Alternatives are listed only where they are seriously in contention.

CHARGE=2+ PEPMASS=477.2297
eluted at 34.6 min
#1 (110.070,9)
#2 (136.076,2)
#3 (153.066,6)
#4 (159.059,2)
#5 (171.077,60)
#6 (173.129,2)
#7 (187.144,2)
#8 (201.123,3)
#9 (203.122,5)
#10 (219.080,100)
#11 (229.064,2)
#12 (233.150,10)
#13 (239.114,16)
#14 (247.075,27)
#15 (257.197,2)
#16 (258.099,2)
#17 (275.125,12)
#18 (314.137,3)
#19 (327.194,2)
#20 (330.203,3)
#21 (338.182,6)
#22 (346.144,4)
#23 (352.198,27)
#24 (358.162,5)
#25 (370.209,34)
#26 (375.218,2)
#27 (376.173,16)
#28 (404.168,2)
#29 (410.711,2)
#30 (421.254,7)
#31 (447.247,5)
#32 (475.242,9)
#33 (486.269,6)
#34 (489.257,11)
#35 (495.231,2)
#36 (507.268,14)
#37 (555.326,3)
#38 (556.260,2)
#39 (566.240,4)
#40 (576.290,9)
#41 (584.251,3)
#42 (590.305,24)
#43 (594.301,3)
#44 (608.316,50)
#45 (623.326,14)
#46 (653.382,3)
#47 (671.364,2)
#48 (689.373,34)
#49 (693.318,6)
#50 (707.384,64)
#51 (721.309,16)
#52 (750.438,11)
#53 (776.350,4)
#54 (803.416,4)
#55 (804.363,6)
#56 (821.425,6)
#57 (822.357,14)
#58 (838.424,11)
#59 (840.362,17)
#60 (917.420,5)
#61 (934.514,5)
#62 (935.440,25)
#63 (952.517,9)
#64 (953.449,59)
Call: DMVTHHTL
Confidence: near certain, 99%
Mods: none; Monoisotopic mass: 952.4437 Da; Error: +1.3 ppm; Matched intensity: 71%; Cleavages seen: 7 of 7; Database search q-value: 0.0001; Protein: Sodium/hydrogen exchanger 3 (SLC9A3, P48764); Residues the ladder does not order: none
What each peak is: {"219.08": "a2", "707.38": "y6", "953.45": "parent", "608.32": "y5", "689.37": "y6-H2O", "370.21": "y3", "352.20": "y3-H2O", "247.08": "b2", "590.31": "y5-H2O", "376.17": "internal-THH", "239.11": "internal-TH", "721.31": "b6", "507.27": "y4", "822.36": "b7", "275.13": "internal-HH", "838.42": "y7", "489.26": "y4-H2O", "233.15": "y2", "475.24": "internal-VTHH", "110.07": "Imm-H", "338.18": "internal-VTH", "693.32": "a6", "358.16": "internal-THH-H2O", "346.14": "b3", "566.24": "b5-H2O", "584.25": "b5", "201.12": "internal-VT", "410.71": "y7-H2O²⁺", "229.06": "b2-H2O", "173.13": "internal-VT-CO"}

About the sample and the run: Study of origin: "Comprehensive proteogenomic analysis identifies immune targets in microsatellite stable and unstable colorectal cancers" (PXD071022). The sample was prepared from Homo sapiens. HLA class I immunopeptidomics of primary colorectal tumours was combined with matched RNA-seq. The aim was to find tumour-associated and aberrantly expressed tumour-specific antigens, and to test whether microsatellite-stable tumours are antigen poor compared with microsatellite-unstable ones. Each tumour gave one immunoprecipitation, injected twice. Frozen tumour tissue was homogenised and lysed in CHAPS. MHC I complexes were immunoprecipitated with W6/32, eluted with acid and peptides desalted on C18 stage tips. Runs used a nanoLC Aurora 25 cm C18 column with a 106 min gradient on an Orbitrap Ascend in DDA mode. Conditions of this sample: material: primary tumor tissue (colon); clinical group: colorectal adenocarcinoma; extract: HLA class I peptides (W6/32 immunoprecipitation). Prep note: protease digestion skipped. Acquisition instrument: Orbitrap Ascend.